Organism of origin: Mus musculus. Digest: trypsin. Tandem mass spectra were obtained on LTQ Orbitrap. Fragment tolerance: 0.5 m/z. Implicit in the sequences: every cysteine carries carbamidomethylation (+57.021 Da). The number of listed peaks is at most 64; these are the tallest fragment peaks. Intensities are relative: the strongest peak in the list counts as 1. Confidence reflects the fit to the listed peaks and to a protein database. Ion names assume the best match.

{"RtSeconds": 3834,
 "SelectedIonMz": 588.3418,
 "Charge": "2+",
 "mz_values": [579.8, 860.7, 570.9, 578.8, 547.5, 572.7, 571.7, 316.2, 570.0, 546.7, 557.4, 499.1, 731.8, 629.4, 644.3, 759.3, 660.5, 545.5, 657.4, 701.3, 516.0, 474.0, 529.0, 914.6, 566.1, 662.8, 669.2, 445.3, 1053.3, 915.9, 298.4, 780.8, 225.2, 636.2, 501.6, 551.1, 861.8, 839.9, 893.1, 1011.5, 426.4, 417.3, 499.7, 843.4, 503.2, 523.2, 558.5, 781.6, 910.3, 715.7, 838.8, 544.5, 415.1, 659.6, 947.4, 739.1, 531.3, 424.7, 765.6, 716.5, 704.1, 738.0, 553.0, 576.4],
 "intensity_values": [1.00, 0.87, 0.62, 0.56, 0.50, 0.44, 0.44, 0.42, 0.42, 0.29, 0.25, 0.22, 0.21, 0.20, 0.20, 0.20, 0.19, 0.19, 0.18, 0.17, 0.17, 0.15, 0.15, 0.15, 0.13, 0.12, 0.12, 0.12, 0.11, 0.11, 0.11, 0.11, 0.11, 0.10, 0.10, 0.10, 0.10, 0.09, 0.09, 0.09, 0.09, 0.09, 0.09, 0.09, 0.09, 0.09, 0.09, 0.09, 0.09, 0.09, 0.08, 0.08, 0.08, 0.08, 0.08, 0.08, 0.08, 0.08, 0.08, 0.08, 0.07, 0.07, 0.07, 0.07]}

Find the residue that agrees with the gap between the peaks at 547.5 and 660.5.
The match is leucine or isoleucine (L/I): gap 113.0, residue mass 113.1.

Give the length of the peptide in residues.
The peptide is 10 residues long.

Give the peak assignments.
316.2 b2, 417.3 a3, 445.3 b3, 547.5 y5, 579.8 prec-18(2+), 629.4 b5, 660.5 y6, 860.7 y8, 861.8 y8+i

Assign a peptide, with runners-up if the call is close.
WEEAIPLALK(+6)
Match probability: 99%
Other contenders: none close

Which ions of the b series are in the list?
b2, b3 and b5.